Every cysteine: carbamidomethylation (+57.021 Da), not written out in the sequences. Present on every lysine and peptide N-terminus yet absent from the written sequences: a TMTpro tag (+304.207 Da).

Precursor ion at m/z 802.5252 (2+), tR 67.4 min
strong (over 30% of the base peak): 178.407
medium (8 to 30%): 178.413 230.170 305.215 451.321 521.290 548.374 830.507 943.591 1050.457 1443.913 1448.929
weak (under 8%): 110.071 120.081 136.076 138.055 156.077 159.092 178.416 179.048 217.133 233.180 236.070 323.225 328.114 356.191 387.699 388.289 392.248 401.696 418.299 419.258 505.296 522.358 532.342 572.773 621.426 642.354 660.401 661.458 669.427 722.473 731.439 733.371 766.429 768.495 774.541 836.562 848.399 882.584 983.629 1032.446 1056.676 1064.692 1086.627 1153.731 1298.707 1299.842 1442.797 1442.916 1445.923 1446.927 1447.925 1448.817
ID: NIQAVLLPK
Probability: 99%
Runners-up: none
Modifications: only the fixed ones
Elemental formula: C62[13C]14H132N14[15N]4O18
Error: +2.5 ppm
Matched intensity: 23%
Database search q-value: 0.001
Neutral mass: 1603.036 Da
Specificity: one end was not made by the enzyme
Stretches of unproven order: none
Annotation: y1 at 451.321 | y2 at 548.374 | y3 at 661.458 | y4 at 774.541 | b1 at 419.258 | b2 at 532.342 | b3 at 660.401 | b4 at 731.439 | b5 at 830.507 | b6 at 943.591 | b7 at 1056.676 | b8 at 1153.731 | intact tag at 305.215

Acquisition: organism=Homo sapiens. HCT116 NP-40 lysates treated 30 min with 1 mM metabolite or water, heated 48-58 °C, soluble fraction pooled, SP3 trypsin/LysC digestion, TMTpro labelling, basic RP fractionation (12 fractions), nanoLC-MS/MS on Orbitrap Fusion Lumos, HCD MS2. Experimental condition: strain: HCT116; material: cell lysate; extract: soluble fraction after 48-58 °C heat gradient; multiplexed treatments: water control, O-acetyl-ADP-ribose, ADP-ribose, nicotinamide, NAD, AMP (1 mM each). Digestion was done with trypsin. Run on Orbitrap Fusion Lumos, fragmented with HCD.